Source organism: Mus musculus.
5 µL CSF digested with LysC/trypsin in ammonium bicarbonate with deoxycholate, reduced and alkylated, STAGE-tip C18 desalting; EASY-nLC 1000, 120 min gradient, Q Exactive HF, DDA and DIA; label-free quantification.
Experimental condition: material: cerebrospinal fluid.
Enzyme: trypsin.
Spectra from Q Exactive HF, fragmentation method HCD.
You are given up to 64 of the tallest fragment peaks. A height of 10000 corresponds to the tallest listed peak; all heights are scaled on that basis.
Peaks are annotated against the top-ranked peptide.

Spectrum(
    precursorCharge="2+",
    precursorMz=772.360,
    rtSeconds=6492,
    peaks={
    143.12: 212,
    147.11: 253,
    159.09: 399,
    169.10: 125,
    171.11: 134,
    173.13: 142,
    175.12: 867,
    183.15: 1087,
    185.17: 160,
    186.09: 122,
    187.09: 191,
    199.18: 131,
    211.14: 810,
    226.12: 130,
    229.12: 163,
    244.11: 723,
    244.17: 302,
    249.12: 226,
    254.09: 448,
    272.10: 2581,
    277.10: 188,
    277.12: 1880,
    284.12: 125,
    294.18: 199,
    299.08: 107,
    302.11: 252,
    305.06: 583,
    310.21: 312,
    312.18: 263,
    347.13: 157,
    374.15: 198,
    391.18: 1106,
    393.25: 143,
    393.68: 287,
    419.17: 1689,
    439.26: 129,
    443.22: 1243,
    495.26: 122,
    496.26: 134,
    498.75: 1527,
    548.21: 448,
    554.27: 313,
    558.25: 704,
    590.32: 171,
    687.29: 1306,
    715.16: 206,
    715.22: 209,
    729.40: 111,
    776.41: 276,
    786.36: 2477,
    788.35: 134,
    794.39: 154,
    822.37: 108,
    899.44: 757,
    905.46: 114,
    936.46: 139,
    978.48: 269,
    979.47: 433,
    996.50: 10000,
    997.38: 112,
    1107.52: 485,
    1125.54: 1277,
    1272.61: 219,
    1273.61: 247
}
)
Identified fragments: 175.12 (y1 +R) | 312.18 (y2 +H) | 443.22 (y3 +M) | 558.25 (y4 +D) | 687.29 (y5 +E) | 786.36 (y6 +V) | 393.68 (y6²⁺) | 899.44 (y7 +I) | 996.50 (y8 +P) | 498.75 (y8²⁺) | 1125.54 (y9 +E) | 1272.61 (y10 +F) | 272.10 (b2 +[Formyl]-GW) | 419.17 (b3 +F) | 548.21 (b4 +E) | 978.48 (y8-H2O) | 979.47 (y8-NH3) | 1107.52 (y9-H2O) | 554.27 (y9-H2O²⁺) | 254.09 (b2-H2O) | 244.11 (a2) | 391.18 (a3) | 183.15 (int(PI-CO)) | 211.14 (int(PI)) | 229.12 (int(VE)) | 249.12 (int(FE-CO)) | 277.12 (int(FE)) | 310.21 (int(PIV)) | 439.26 (int(EPIV)) | 159.09 (imm. W) | 1273.61 (y10 isotope)
Rank 1: [Formyl]-GWFEPIVEDMHR
Probability correct: 0.90
Formula: C70H98N18O20S
Share of listed intensity explained: 86%
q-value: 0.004
Source protein: Apolipoprotein E (Apoe, P08226)
Location: 273-284